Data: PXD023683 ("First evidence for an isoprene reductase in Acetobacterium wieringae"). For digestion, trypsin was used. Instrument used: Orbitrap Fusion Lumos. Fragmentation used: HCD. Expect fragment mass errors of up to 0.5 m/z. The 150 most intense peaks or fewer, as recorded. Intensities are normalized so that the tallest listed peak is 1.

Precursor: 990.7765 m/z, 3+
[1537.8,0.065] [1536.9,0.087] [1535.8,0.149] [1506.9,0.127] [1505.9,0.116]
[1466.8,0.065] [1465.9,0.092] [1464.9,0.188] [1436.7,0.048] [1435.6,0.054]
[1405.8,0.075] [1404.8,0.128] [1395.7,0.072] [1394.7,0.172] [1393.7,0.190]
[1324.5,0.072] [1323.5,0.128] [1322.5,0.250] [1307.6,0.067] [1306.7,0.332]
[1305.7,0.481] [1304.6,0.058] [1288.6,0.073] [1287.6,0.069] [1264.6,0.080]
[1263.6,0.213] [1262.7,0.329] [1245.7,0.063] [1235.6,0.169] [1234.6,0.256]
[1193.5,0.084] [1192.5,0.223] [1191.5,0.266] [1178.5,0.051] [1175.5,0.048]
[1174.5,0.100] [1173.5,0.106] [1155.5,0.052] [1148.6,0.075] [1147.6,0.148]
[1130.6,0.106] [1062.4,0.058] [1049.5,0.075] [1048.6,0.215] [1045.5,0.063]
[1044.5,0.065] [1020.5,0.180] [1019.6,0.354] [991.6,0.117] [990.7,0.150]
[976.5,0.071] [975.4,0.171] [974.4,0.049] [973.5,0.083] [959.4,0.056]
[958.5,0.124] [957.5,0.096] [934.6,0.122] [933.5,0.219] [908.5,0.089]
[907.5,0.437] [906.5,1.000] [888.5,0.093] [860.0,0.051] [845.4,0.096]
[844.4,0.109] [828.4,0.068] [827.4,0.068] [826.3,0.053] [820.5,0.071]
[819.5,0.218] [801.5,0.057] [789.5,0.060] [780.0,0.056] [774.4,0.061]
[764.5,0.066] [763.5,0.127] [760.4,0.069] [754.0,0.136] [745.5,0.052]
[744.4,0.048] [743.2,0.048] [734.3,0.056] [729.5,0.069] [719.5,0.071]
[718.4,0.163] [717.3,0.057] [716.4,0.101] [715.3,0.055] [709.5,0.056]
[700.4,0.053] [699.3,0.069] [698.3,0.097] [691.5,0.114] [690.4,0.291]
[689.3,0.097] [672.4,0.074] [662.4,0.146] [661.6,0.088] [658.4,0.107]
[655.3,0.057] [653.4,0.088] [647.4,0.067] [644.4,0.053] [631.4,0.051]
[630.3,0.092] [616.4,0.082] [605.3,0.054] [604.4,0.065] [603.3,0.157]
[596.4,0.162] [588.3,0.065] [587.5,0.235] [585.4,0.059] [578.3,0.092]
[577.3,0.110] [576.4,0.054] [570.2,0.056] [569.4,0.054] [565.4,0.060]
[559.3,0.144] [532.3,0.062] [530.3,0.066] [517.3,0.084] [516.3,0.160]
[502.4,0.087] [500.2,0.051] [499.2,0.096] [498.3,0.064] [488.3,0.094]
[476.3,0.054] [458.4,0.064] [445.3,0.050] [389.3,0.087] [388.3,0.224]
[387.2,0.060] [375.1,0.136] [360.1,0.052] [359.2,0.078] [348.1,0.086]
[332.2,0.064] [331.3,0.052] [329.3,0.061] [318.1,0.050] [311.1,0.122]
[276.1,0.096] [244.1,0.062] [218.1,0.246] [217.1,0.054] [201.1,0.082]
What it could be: {"EAQSGNEQMSEMLAAMDQISESSQGIAK": "confident"}
Modifications: none; Molecular formula: C118H196N34O49S3; Monoisotopic mass: 2969.3053 Da; Intensity explained: 48%; Cleavages seen: 22 of 27; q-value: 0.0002; Residues whose order the peaks leave open: E1-A2, S4-E7, A27-K28
Assigned peaks:
m/z 201.1: b2
m/z 218.1: y2
m/z 311.1: b3-H2O
m/z 329.3: b3
m/z 331.3: y3
m/z 388.3: y4
m/z 498.3: y5-H2O
m/z 516.3: y5
m/z 559.3: a6
m/z 570.2: b6-NH3
m/z 585.4: y6-H2O
m/z 603.3: y6
m/z 604.4: y6 13C
m/z 672.4: y7-H2O
m/z 690.4: y7
m/z 691.5: y7 13C
m/z 698.3: b7-H2O
m/z 716.4: b7
m/z 717.3: b7 13C
m/z 754.0: b14++
m/z 801.5: y8-H2O
m/z 819.5: y8
m/z 820.5: y8 13C
m/z 826.3: b8-H2O
m/z 827.4: b8-NH3
m/z 844.4: b8
m/z 888.5: y9-H2O
m/z 906.5: y9
m/z 907.5: y9 13C
m/z 975.4: b9
m/z 1019.6: y10
m/z 1020.5: y10 13C
m/z 1044.5: b10-H2O
m/z 1062.4: b10
m/z 1130.6: y11-NH3
m/z 1147.6: y11
m/z 1148.6: y11 13C
m/z 1173.5: b11-H2O
m/z 1191.5: b11
m/z 1192.5: b11 13C
m/z 1245.7: y12-NH3
m/z 1262.7: y12
m/z 1263.6: y12 13C
m/z 1322.5: b12
m/z 1323.5: b12 13C
m/z 1393.7: y13
m/z 1394.7: y13 13C
m/z 1435.6: b13
m/z 1436.7: b13 13C
m/z 1464.9: y14
m/z 1465.9: y14 13C
m/z 1535.8: y15
m/z 1536.9: y15 13C